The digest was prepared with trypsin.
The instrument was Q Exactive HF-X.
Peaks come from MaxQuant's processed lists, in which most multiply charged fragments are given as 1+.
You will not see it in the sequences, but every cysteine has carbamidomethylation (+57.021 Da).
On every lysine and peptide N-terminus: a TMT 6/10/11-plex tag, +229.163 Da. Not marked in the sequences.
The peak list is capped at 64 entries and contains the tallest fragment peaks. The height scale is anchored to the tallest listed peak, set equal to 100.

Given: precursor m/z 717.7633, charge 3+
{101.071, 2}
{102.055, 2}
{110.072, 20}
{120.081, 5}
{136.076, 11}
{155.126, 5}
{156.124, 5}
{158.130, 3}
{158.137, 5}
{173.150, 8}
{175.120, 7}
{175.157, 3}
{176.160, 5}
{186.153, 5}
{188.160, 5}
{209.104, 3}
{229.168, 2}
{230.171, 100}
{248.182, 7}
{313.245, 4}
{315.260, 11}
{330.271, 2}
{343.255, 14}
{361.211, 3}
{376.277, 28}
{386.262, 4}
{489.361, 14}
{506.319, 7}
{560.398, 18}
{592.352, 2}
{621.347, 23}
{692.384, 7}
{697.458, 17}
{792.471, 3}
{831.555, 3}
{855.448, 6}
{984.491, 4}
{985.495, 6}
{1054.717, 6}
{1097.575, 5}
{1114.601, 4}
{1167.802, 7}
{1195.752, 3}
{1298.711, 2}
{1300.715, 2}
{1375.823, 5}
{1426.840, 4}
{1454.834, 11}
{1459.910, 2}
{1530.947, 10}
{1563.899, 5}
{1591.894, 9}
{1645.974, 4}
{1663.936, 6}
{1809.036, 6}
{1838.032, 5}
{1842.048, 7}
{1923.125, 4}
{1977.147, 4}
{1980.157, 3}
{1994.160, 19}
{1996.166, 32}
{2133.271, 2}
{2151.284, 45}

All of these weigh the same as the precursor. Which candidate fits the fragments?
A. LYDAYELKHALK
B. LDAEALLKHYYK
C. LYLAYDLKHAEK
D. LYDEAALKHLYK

A: LYDAYELKHALK. Looking at matched b and y ions, we get 19 for A, 3 for B, 5 for C and 7 for D.

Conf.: 99%
Identified fragments:
ion	m/z
y(1)	376.28
y(2)	489.36
y(3)	560.40
y(4)	697.46
y(5)	1054.72
y(6)	1167.80
y(8)	1459.91
y(9)	1530.95
y(10)	1645.97
y(11)	1809.04
b(1)	343.26
b(2)	506.32
b(3)	621.35
b(4)	692.38
b(5)	855.45
b(6)	984.49
b(7)	1097.58
b(8)	1454.83
b(9)	1591.89
a(1)	315.26
a(8)	1426.84
a(9)	1563.90
parent	2151.28
HA internal	209.10
immonium E	102.06
immonium H	110.07
immonium Y	136.08
whole tag	230.17